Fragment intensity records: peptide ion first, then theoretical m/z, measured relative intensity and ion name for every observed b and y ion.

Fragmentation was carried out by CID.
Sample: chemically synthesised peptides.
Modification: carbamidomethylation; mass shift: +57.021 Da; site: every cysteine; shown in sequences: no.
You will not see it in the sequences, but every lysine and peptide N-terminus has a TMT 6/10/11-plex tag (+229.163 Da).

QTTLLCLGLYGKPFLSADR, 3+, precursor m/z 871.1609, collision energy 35
Mz 358.229 Int 11 (b1), Mz 361.183 Int 2 (y3), Mz 448.215 Int 7 (y4), Mz 459.276 Int 6 (b2)
Mz 560.324 Int 13 (b3), Mz 561.299 Int 7 (y5), Mz 581.843 Int 5 (y8(2+)), Mz 610.353 Int 14 (y9(2+))
Mz 673.408 Int 20 (b4), Mz 691.885 Int 14 (y10(2+)), Mz 708.367 Int 3 (y6), Mz 748.427 Int 11 (y11(2+))
Mz 776.938 Int 19 (y12(2+)), Mz 786.492 Int 26 (b5), Mz 805.420 Int 48 (y7), Mz 833.480 Int 12 (y13(2+))
Mz 904.031 Int 60 (b12(2+)), Mz 913.495 Int 14 (y14(2+)), Mz 946.523 Int 13 (b6), Mz 970.037 Int 6 (y15(2+))
Mz 1026.092 Int 17 (b14(2+)), Mz 1059.607 Int 8 (b7), Mz 1077.103 Int 14 (y17(2+)), Mz 1082.634 Int 11 (b15(2+))
Mz 1116.628 Int 15 (b8), Mz 1126.150 Int 5 (b16(2+)), Mz 1127.627 Int 41 (y18(2+)), Mz 1161.668 Int 4 (b17(2+))
Mz 1162.678 Int 5 (y8), Mz 1219.700 Int 100 (y9), Mz 1229.713 Int 87 (b9), Mz 1382.763 Int 11 (y10)
Mz 1392.776 Int 5 (b10), Mz 1449.797 Int 3 (b11), Mz 1495.847 Int 2 (y11), Mz 1552.869 Int 5 (y12)
Mz 1665.953 Int 1 (y13), Mz 1807.055 Int 1 (b12)

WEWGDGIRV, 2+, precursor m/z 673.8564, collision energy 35
Mz 274.187 Int 1 (y2), Mz 416.250 Int 8 (b1), Mz 444.293 Int 89 (y4), Mz 545.292 Int 20 (b2)
Mz 559.320 Int 2 (y5), Mz 615.317 Int 31 (b8(2+)), Mz 616.341 Int 11 (y6), Mz 731.371 Int 6 (b3)
Mz 788.393 Int 3 (b4), Mz 802.421 Int 16 (y7), Mz 903.420 Int 100 (b5), Mz 931.463 Int 7 (y8)
Mz 960.441 Int 8 (b6), Mz 1073.525 Int 6 (b7)

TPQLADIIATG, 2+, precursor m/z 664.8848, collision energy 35
Mz 428.271 Int 17 (b2), Mz 740.450 Int 17 (b5), Mz 855.477 Int 50 (b6), Mz 968.561 Int 100 (b7)
Mz 1081.646 Int 67 (b8)

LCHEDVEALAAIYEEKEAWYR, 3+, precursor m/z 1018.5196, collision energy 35
Mz 320.676 Int 4 (b3(2+)), Mz 338.182 Int 4 (y2), Mz 343.254 Int 12 (b1), Mz 385.197 Int 9 (b4(2+))
Mz 442.710 Int 33 (b5(2+)), Mz 492.245 Int 11 (b6(2+)), Mz 503.285 Int 12 (b2), Mz 524.262 Int 10 (y3)
Mz 541.303 Int 23 (y6(2+)), Mz 556.766 Int 37 (b7(2+)), Mz 592.284 Int 100 (b8(2+)), Mz 595.299 Int 21 (y4)
Mz 605.825 Int 11 (y7(2+)), Mz 640.344 Int 20 (b3), Mz 648.826 Int 26 (b9(2+)), Mz 670.346 Int 4 (y8(2+))
Mz 684.345 Int 23 (b10(2+)), Mz 719.864 Int 23 (b11(2+)), Mz 724.341 Int 11 (y5), Mz 751.878 Int 14 (y9(2+))
Mz 769.386 Int 16 (b4), Mz 776.406 Int 6 (b12(2+)), Mz 808.420 Int 15 (y10(2+)), Mz 843.938 Int 15 (y11(2+))
Mz 857.937 Int 6 (b13(2+)), Mz 879.457 Int 7 (y12(2+)), Mz 884.413 Int 49 (b5), Mz 922.458 Int 4 (b14(2+))
Mz 935.999 Int 20 (y13(2+)), Mz 971.517 Int 33 (y14(2+)), Mz 983.482 Int 21 (b6), Mz 986.980 Int 100 (b15(2+))
Mz 1036.039 Int 6 (y15(2+)), Mz 1081.599 Int 9 (y6), Mz 1085.573 Int 68 (y16(2+)), Mz 1112.524 Int 14 (b7)
Mz 1143.086 Int 37 (y17(2+)), Mz 1165.609 Int 21 (b16(2+)), Mz 1183.562 Int 15 (b8), Mz 1207.608 Int 19 (y18(2+))
Mz 1210.642 Int 14 (y7), Mz 1230.130 Int 49 (b17(2+)), Mz 1265.649 Int 17 (b18(2+)), Mz 1276.137 Int 26 (y19(2+))
Mz 1296.646 Int 14 (b9), Mz 1339.684 Int 20 (y8), Mz 1356.152 Int 22 (y20(2+)), Mz 1358.688 Int 20 (b19(2+))
Mz 1367.683 Int 12 (b10), Mz 1438.720 Int 7 (b11), Mz 1440.220 Int 44 (b20(2+)), Mz 1502.748 Int 33 (y9)
Mz 1551.804 Int 9 (b12), Mz 1615.832 Int 10 (y10), Mz 1686.869 Int 11 (y11), Mz 1757.906 Int 7 (y12)
Mz 1843.910 Int 2 (b14), Mz 1870.990 Int 1 (y13), Mz 1972.952 Int 2 (b15)

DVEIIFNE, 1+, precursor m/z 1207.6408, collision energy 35
Mz 345.197 Int 5 (b1), Mz 444.266 Int 8 (b2), Mz 573.308 Int 58 (b3), Mz 686.392 Int 77 (b4)
Mz 799.476 Int 100 (b5), Mz 946.545 Int 63 (b6), Mz 1060.588 Int 40 (b7)

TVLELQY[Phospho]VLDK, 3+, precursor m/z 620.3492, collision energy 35
Mz 376.276 Int 33 (y1), Mz 473.746 Int 14 (y5(2+)), Mz 491.303 Int 100 (y2), Mz 537.775 Int 9 (y6(2+))
Mz 543.370 Int 5 (b3), Mz 594.317 Int 9 (y7(2+)), Mz 604.387 Int 70 (y3), Mz 672.413 Int 19 (b4)
Mz 703.455 Int 19 (y4), Mz 785.497 Int 14 (b5), Mz 913.556 Int 12 (b6), Mz 946.485 Int 9 (y5)
Mz 1156.585 Int 9 (b7), Mz 1255.654 Int 4 (b8)